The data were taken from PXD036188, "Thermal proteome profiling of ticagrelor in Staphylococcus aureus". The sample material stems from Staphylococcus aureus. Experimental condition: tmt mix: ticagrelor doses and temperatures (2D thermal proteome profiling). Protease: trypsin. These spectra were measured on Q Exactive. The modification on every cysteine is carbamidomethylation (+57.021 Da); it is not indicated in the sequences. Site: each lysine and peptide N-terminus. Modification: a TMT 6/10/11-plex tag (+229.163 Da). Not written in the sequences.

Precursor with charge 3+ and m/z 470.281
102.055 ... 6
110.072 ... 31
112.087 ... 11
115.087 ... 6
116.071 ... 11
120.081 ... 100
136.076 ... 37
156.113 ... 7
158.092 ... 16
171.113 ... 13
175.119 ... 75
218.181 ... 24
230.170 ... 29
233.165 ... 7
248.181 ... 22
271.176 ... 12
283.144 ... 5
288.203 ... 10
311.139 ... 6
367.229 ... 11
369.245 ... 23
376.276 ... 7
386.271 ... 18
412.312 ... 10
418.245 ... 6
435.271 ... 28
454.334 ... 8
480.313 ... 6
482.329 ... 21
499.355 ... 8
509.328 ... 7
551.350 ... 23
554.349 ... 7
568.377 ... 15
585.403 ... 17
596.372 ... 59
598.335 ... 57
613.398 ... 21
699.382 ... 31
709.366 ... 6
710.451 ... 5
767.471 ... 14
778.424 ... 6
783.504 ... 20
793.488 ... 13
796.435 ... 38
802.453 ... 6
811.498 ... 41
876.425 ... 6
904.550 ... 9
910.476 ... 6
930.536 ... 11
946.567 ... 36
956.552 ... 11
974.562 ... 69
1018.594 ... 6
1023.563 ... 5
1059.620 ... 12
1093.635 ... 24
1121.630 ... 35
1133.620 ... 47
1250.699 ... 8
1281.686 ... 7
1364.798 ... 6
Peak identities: 120.081 [imm. F], 175.119 [y1], 974.562 [b6], 596.372 [b3-NH3], 598.335 [y4], 811.498 [b5], 796.435 [y6], 136.076 [imm. Y], 946.567 [a6], 1121.630 [b7], 699.382 [y5], 230.170 [cleaved tag], 435.271 [y3], 1093.635 [a7], 482.329 [b2-NH3], 613.398 [b3], 783.504 [a5], 386.271 [b1], 585.403 [a3], 158.092 [y1-NH3], 793.488 [b5-H2O], 271.176 [y2-NH3], 112.087 [imm. R-NH3], 956.552 [b6-H2O], 288.203 [y2], 499.355 [b2], 910.476 [y7], 311.139 [int. YF], 778.424 [y6-H2O], 418.245 [y3-NH3], 1023.563 [y8], 710.451 [b4], 283.144 [int. YF-CO]
Proposed peptide: RLNPTYFIR (confidence 0.99)
Modifications: only the fixed ones | Theoretical neutral mass: 1407.8190 Da | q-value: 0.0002 | From protein: Transcriptional regulatory protein LytR (lytR, P60609) | Position in protein: 188-196 | Taxon: Staphylococcus aureus